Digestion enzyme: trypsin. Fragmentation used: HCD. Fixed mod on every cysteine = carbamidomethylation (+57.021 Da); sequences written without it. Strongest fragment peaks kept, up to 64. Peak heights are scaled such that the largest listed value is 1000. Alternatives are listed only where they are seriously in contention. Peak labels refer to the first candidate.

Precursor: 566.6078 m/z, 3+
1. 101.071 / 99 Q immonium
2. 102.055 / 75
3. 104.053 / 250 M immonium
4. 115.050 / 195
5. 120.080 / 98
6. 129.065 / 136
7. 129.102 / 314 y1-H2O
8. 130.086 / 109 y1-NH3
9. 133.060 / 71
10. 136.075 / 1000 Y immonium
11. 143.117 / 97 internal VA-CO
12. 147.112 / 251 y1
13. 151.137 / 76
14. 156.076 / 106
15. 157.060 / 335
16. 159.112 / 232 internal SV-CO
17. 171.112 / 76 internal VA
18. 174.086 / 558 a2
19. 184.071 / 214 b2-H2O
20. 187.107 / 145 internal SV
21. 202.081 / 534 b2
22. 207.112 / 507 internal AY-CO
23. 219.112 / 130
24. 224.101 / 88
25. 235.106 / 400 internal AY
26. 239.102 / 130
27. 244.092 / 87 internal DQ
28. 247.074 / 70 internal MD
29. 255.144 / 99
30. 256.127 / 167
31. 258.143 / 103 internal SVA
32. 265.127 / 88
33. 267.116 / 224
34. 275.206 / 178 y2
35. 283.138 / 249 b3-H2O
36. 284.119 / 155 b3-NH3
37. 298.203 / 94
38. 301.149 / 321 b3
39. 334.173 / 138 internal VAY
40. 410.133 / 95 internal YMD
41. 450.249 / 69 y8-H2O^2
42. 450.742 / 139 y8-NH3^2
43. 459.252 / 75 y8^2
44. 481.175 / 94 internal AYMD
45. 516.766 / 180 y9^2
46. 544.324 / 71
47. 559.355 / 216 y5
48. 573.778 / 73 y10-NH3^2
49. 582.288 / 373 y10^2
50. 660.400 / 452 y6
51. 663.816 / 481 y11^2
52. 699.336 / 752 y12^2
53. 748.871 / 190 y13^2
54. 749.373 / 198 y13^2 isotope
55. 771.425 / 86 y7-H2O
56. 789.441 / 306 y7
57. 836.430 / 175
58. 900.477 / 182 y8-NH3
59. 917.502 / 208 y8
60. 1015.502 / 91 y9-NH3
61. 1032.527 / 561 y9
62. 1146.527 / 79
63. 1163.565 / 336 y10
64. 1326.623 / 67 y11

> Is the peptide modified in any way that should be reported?
Yes. Modification(s): deamidation on Q9.

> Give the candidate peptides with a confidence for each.
NSVAYMDQQ[Deamidated]TGNLKK
Chance of being right: 0.99

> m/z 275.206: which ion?
m/z 275.206 corresponds to y2, i.e. the last 2 residues (KK), charge 1+.

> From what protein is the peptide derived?
Collagen alpha-1(I) chain (COL1A1, P02452), residues 1372 to 1386.

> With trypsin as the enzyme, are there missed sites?
Cleavage did not occur after K14; the total is 1.

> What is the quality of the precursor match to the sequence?
Referenced to the computed m/z of 566.6103, the error is -4.4 ppm.